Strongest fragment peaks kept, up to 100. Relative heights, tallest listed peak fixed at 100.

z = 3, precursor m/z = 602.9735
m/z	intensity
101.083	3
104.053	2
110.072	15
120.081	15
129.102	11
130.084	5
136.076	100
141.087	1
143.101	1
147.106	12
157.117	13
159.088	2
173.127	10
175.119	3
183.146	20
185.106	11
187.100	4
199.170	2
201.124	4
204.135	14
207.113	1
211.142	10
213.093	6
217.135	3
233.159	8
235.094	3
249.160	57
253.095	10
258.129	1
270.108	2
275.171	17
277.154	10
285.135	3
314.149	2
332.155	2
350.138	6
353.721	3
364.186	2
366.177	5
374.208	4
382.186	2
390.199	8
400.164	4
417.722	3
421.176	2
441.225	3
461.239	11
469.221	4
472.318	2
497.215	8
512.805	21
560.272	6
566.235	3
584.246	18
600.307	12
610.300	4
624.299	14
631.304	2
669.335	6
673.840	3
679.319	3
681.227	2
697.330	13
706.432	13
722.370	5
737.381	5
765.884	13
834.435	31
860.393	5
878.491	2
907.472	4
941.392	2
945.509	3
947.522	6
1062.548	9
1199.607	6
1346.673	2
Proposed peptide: YISPFHDIPLYADAGK
Probability correct: 99%
Chemical formula: C86H123N19O24
Calculated mass: 1805.8988 Da
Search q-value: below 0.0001
Taxon: Gallus gallus
Measured neutral mass: 1805.899 Da
Order not shown by the fragments: Y1-I2, G15-K16
Ion assignments:
110.072: imm(H)
120.081: imm(F)
129.102: y1-H2O
130.084: y1-NH3
136.076: imm(Y)
173.127: int(IS-CO)
201.124: int(IS)
204.135: y2
249.160: a2
253.095: int(HD)
275.171: y3
277.154: b2
285.135: int(FH)
364.186: b3
366.177: int(HDI)
374.208: int(PLY)
382.186: int(PFH)
390.199: y4
400.164: int(FHD)
417.722: y8++
461.239: b4
469.221: int(SPFH)
497.215: int(PFHD)
560.272: int(PLYAD)
600.307: y11++
610.300: int(PFHDI)
624.299: y6
631.304: int(PLYADA)
673.840: b11++
722.370: y13++
737.381: y7
765.884: y14++
834.435: y8
860.393: b7
947.522: y9
1062.548: y10
1199.607: y11
1346.673: b11

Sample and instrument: Species: Gallus gallus. The peptides come from proteins digested with trypsin. The spectra were recorded on Q Exactive.